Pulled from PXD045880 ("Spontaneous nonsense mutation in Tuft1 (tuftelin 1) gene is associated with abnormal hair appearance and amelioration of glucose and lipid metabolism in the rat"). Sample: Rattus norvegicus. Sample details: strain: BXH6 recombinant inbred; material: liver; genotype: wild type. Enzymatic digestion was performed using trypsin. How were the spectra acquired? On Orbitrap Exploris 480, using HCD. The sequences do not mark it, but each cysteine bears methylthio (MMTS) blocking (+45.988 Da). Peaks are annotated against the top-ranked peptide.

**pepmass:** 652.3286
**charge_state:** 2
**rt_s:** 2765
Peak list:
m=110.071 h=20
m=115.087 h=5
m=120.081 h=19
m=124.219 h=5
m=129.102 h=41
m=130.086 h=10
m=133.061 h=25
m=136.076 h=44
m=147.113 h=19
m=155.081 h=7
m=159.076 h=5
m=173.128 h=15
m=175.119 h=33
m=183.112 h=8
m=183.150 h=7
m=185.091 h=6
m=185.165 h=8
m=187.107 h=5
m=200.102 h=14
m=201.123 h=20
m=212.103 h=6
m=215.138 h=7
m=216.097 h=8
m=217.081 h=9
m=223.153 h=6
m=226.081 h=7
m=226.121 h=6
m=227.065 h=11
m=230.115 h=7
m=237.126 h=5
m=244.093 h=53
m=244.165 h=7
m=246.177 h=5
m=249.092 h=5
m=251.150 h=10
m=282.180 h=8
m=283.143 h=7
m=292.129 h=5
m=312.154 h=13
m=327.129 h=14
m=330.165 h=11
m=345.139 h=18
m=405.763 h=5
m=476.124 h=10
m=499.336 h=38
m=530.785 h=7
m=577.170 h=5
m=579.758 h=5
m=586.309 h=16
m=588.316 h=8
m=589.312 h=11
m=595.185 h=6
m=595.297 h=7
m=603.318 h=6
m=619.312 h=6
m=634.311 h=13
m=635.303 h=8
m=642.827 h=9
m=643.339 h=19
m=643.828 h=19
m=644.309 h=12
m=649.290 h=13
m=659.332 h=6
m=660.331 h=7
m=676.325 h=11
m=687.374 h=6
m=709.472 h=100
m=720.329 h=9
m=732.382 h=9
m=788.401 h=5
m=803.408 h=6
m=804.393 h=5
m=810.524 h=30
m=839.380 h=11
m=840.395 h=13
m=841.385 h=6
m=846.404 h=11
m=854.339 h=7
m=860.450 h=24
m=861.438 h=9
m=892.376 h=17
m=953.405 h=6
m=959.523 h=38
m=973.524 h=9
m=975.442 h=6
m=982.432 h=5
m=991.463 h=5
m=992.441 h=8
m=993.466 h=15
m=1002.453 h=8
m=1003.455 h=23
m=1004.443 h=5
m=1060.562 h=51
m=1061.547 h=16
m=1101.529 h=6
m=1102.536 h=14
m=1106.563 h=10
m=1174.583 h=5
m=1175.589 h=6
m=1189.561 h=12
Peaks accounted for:
- y1, 175.12
- y4, 499.34
- y6, 709.47
- y7, 810.52
- y7^2, 405.76
- y8, 959.52
- y9, 1060.56
- y9^2, 530.79
- b2, 244.09
- b3, 345.14
- b5, 595.19
- b2-H2O, 226.08
- b2-NH3, 227.07
- b3-H2O, 327.13
- b4-H2O, 476.12
- b5-H2O, 577.17
- a2, 216.10
Top candidate: DQTCTPIPVKR
Conf.: 0.99
Also possible: n/a
Elemental formula: C54H94N16O17S2; Precursor error: +0.2 ppm; Share of listed intensity explained: 33%; Bonds covered: 6 of 10; From protein: Dihydropyrimidinase (Dpys, Q63150); Order not fixed by the main ion series: D1-Q2, P6-I7, P8-K10